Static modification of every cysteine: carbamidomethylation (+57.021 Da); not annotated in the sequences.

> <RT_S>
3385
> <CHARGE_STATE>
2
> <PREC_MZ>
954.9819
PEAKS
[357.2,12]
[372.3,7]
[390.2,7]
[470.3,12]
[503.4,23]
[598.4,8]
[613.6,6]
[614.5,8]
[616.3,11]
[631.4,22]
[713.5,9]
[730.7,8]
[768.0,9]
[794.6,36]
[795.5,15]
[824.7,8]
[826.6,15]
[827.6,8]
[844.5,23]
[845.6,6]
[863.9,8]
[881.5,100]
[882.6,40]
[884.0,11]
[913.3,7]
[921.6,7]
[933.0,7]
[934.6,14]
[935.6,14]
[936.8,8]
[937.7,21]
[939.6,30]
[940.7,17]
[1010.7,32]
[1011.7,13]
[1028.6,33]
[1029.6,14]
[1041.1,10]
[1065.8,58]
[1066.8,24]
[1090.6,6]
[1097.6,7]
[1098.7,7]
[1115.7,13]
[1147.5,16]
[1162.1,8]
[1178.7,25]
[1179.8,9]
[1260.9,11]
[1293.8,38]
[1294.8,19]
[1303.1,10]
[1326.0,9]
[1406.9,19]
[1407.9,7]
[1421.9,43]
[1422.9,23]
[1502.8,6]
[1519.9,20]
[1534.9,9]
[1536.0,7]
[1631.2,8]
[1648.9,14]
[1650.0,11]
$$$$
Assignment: DTGTIQDLLASYQLENK (prob. 99%)
Formula: C82H133N21O31
Calculated monoisotopic mass: 1907.9476 Da
Precursor mass error: +0.8 ppm
Matched intensity: 80%
Bond coverage: 11 of 16
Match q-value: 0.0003
Protein match: Sulfur carrier protein ThiS (thiS, O31617)
Position in protein: 14-30
Order taken from the database: D1-T4, L9-A10, N16-K17
Fragment annotation:
390.2 y3
503.4 y4
631.4 y5
794.6 y6
881.5 y7
1065.8 y9
1178.7 y10
1293.8 y11
1421.9 y12
1534.9 y13
768.0 y13 2+
616.3 b6
844.5 b8
1028.6 b10
1115.7 b11
1406.9 b13
1519.9 b14
1648.9 b15
372.3 y3-H2O
613.6 y5-H2O
614.5 y5-NH3
934.6 y8-H2O
470.3 b5-H2O
598.4 b6-H2O
713.5 b7-H2O
826.6 b8-H2O
939.6 b9-H2O
1010.7 b10-H2O
1097.6 b11-H2O
1502.8 b14-NH3
795.5 y6 isotope
845.6 b8 isotope
882.6 y7 isotope
940.7 b9-H2O isotope
1029.6 b10 isotope
1066.8 y9 isotope
1179.8 y10 isotope
1294.8 y11 isotope
1407.9 b13 isotope
1422.9 y12 isotope
1536.0 y13 isotope
1650.0 b15 isotope

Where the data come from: Sample origin: Bacillus subtilis subsp. subtilis str. 168. Experimental condition: strain: 168 trp+; material: cells (intracellular proteins); extract: Lys-C digest; method: LTQ Orbitrap Elite, CID. The data were collected using CID fragmentation. Fragment tolerance: 0.5 m/z.